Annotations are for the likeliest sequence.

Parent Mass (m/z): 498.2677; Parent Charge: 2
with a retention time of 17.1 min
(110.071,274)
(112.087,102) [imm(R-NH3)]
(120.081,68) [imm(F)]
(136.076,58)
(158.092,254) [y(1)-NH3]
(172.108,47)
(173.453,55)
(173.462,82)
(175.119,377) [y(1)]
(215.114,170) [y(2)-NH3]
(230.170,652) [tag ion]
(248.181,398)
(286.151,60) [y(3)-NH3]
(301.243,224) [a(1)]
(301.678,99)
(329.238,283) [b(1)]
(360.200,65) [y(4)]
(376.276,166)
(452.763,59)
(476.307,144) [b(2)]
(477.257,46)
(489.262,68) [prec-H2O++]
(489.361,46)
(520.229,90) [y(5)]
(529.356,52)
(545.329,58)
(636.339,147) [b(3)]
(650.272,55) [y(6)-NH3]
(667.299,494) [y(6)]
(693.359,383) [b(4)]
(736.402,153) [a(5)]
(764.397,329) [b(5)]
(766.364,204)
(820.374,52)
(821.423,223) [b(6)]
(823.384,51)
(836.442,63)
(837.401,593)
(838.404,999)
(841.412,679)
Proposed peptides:
#1 [TMT6plex]-VFC[Carbamidomethyl]GAGR 0.99
Molecular formula: C40[13C]4H71N12[15N]O11S | Error: -1.3 ppm | Explained intensity: 52% | Backbone bonds with an ion: 6 of 6 | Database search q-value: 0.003 | From protein: Follistatin-related protein 1 (FSTL1, Q12841) | Species: Homo sapiens

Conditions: Biological source: Homo sapiens. Sample details: material: sperm from semen; clinical group: normal. Proteins were digested with trypsin. Instrument and fragmentation method: Orbitrap Fusion, HCD.